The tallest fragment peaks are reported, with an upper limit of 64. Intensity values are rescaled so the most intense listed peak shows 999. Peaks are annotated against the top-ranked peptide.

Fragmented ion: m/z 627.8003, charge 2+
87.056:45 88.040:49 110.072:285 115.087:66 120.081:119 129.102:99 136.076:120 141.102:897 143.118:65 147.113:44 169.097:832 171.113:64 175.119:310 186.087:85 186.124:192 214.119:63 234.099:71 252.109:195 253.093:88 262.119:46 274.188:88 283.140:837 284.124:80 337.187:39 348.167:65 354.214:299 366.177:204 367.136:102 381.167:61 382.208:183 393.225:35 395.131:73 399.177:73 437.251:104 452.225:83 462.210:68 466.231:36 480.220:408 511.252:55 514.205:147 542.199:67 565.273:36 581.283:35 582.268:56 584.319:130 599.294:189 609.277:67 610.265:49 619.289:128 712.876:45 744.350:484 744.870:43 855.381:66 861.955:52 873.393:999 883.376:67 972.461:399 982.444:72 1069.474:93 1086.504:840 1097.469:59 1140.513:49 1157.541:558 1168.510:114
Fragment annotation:
* 175.119 = y1 +R
* 274.188 = y2 +V
* 437.251 = y3 +Y
* 584.319 = y4 +F
* 744.350 = y5 +C[+57.0215]
* 873.393 = y6 +E
* 972.461 = y7 +V
* 1086.504 = y8 +N
* 1157.541 = y9 +A
* 169.097 = b2 +PA
* 283.140 = b3 +N
* 382.208 = b4 +V
* 511.252 = b5 +E
* 855.381 = y6-H2O
* 1069.474 = y8-NH3
* 1140.513 = y9-NH3
* 141.102 = a2
* 354.214 = a4
* 619.289 = precursor-NH3++
* 186.087 = internal AN
* 186.124 = internal NV-CO
* 214.119 = internal NV
* 87.056 = imm. N
* 120.081 = imm. F
* 136.076 = imm. Y
Candidates, best first:
  PANVEC[+57.0215]FYVR (confidence 99%)
Mods: carbamidomethylation on C6; Elemental formula: C56H83N15O16S; Monoisotopic mass: 1253.5863 Da; Precursor mass error: -0.2 ppm; Matched intensity: 69%; Protein: UTP--glucose-1-phosphate uridylyltransferase (galU, Q0K840); Position in protein: 96-105; Observed mass: 1253.586 Da

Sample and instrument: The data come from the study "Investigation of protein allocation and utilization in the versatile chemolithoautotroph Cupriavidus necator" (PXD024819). The sample was prepared from Cupriavidus necator H16. Sample details: strain: H16 (DSM 428); genome: GCA_000009285.2; material: whole cells; setting: chemostat steady state; medium: minimal medium, ammonium limitation (fructose carbon source); dilution rate: 0.20 per hour. Protease used: trypsin. Mass spectrometer: Q Exactive HF. Fragmentation method: HCD.